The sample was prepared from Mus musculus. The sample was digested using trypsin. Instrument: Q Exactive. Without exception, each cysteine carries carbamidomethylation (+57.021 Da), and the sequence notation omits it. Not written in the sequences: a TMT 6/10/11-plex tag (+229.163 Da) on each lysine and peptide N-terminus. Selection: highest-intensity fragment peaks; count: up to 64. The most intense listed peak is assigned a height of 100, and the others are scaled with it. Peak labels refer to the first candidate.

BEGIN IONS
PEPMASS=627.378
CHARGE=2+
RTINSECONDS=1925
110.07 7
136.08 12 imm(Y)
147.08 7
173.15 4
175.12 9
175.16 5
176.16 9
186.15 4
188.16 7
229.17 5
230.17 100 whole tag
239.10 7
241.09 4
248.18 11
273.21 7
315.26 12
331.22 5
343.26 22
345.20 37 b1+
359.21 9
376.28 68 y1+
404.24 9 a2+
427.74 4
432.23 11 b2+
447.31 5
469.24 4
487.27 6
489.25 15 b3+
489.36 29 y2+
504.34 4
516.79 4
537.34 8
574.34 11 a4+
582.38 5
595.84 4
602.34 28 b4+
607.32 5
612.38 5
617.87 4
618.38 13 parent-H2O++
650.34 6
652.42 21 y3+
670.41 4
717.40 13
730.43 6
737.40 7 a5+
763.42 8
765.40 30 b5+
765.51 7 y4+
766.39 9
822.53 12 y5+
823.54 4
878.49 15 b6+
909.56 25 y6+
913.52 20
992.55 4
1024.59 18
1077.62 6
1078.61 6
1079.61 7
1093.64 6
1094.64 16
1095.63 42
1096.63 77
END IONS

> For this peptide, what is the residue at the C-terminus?
Lysine (K).

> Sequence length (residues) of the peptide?
The peptide is 7 residues long.

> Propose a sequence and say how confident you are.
{"DSGLYLK": "99%"}